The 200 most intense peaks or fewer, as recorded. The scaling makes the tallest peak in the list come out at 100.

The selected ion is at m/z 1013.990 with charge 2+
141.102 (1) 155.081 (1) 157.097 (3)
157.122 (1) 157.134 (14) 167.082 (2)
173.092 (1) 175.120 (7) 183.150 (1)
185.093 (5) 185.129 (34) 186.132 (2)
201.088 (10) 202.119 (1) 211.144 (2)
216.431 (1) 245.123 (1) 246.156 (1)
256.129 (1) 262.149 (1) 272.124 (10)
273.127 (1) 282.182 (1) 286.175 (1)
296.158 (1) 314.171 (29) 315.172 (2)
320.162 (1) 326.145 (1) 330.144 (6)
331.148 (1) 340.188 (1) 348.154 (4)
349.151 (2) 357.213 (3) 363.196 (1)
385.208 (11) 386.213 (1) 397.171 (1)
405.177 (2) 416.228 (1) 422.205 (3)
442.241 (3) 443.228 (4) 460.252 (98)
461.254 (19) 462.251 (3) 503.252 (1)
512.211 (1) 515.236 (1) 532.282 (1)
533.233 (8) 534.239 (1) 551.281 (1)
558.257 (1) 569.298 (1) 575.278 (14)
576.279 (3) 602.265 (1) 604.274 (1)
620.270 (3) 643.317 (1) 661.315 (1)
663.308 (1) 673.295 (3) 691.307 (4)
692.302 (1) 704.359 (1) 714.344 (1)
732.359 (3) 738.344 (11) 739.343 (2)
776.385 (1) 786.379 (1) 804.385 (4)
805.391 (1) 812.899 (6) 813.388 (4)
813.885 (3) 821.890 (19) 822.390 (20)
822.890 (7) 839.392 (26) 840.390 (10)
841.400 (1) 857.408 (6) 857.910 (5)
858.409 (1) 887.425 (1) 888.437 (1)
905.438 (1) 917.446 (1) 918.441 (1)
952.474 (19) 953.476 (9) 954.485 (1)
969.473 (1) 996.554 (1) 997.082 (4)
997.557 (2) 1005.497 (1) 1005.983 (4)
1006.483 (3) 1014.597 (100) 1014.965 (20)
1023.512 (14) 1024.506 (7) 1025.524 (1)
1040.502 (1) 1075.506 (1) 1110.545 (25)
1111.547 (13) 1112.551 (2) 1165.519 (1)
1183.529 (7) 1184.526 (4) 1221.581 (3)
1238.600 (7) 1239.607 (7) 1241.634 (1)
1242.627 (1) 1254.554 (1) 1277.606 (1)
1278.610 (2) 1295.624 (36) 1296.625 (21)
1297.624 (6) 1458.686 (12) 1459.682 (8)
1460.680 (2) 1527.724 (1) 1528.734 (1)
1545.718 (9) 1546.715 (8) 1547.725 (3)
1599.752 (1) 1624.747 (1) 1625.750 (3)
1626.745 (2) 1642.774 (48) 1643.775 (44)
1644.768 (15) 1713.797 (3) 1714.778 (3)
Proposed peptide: LAEAPSYGQSALTYDPTSR [almost certain, 99%]
Calculated mass: 2025.9643 Da
Cleavages seen: 17 of 18
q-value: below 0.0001
Taxon: Frankia alni
Neutral mass: 2025.965 Da
Residues the ladder does not order: L1-A2
Ions assigned: 460.252 y4, 1642.774 y15, 1643.775 y15 isotope, 1295.624 y12, 185.129 b2, 314.171 b3, 839.392 y7, 1110.545 y10, 1296.625 y12 isotope, 822.390 y15++ isotope, 821.890 y15++, 461.254 y4 isotope, 952.474 y8, 1644.768 y15 2nd isotope, 1023.512 y9, 575.278 y5, 157.134 a2, 1111.547 y10 isotope, 1458.686 y13, 385.208 b4, 738.344 y6, 272.124 int. AEA, 201.088 int. AE, 840.390 y7 isotope, 1545.718 y14, 953.476 y8 isotope, 1459.682 y13 isotope, 1546.715 y14 isotope, 533.233 int. PSYGQ, 1238.600 y11, 175.120 y1, 822.890 y15++ 2nd isotope, 1239.607 y11 isotope, 330.144 int. PSY-H2O, 1297.624 y12 2nd isotope, 857.408 y16++, 185.093 int. PS, 857.910 y16++ isotope, 348.154 int. PSY, 443.228 y4-NH3, 576.279 y5 isotope, 1625.750 y15-NH3, 620.270 int. PSYGQS, 1713.797 y16, 157.097 int. PS-CO, 442.241 y4-H2O, 732.359 b7, 1547.725 y14 2nd isotope, 1221.581 y11-NH3, 357.213 a4, 1112.551 y10 2nd isotope, 315.172 b3 isotope, 405.177 int. PSYG, 186.132 b2 isotope, 349.151 int. YGQ, 1460.680 y13 2nd isotope, 739.343 y6 isotope, 1626.745 y15-NH3 isotope, 167.082 int. PS-H2O, 286.175 a3, 173.092 int. AE-CO, 534.239 int. PSYGQ isotope, 954.485 y8 2nd isotope, 503.252 y9-H2O++, 1624.747 y15-H2O, 262.149 y2, 296.158 b3-H2O, 1277.606 y12-H2O, 386.213 b4 isotope, 256.129 int. APS, 841.400 y7 2nd isotope, 1075.506 b11, 714.344 b7-H2O, 273.127 int. AEA isotope, 558.257 y5-NH3, 704.359 a7, 331.148 int. PSY-H2O isotope, 363.196 y3, 858.409 y16++ 2nd isotope, 551.281 b6-H2O, 569.298 b6, 245.123 y2-NH3

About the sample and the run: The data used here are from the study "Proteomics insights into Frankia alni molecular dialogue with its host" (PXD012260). Sample origin: Frankia alni ACN14a. Cleavage enzyme: trypsin. The instrument was Q Exactive.